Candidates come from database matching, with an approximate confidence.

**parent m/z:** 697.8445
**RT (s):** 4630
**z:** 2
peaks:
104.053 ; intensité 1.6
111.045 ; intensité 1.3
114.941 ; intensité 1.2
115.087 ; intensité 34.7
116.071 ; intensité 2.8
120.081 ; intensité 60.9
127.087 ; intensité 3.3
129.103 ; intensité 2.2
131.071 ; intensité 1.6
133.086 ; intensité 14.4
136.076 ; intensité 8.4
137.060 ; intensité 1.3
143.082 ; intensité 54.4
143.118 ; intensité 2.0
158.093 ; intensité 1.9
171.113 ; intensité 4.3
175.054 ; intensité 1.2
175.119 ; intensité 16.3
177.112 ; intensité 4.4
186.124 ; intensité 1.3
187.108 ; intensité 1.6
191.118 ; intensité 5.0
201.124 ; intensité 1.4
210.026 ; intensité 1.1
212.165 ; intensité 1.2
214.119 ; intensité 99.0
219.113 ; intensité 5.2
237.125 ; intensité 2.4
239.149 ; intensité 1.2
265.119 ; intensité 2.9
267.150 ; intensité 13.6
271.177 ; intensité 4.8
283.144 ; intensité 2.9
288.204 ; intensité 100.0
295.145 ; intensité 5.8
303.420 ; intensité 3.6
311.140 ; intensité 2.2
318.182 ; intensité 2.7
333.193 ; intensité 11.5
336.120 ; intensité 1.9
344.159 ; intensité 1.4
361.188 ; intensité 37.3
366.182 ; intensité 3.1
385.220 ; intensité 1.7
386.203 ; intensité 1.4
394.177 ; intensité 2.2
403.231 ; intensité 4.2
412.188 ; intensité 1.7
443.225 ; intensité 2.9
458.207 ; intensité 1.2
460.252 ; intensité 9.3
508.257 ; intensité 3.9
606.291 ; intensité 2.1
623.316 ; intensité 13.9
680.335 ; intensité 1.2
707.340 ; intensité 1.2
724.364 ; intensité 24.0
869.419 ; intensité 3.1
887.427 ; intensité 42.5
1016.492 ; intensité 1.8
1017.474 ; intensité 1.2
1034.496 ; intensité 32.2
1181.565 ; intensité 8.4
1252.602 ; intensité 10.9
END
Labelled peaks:
y1 +R	175.119
y2 +L	288.204
y3 +D	403.231
y4 +G	460.252
y5 +Y	623.316
y6 +T	724.364
y7 +Y	887.427
y8 +F	1034.496
y9 +F	1181.565
y10 +A	1252.602
b1 +(+43.01)-V	143.082
b2 +A	214.119
b3 +F	361.188
b4 +F	508.257
y1-NH3	158.093
y2-NH3	271.177
y3-H2O	385.220
y3-NH3	386.203
y4-NH3	443.225
y5-NH3	606.291
y6-NH3	707.340
y7-H2O	869.419
y8-H2O	1016.492
y8-NH3	1017.474
a1	115.087
a2	186.124
a3	333.193
internal-AF-CO	191.118
internal-AF	219.113
internal-YT-CO	237.125
internal-YT	265.119
internal-FF-CO	267.150
internal-FY-CO	283.144
internal-FF	295.145
internal-FY	311.140
internal-YGD	336.120
internal-AFF	366.182
internal-FYT-H2O	394.177
internal-FYT	412.188
internal-FFY	458.207
imm. F	120.081
imm. Y	136.076
Proposed peptide: (+43.01)-VAFFYTYGDLR (0.90)
Precursor error: +5.6 ppm | Bonds covered: 10 of 10 | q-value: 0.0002 | Protein: Short chain amide porin (NITINOP_2921, A0A0S4KUZ2) | Measured neutral mass: 1393.674 Da

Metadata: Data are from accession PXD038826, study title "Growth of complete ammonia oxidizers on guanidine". The specimen is from Candidatus Nitrospira inopinata. Proteolytic enzyme: trypsin. Mass spectrometer Q Exactive HF, fragmentation HCD.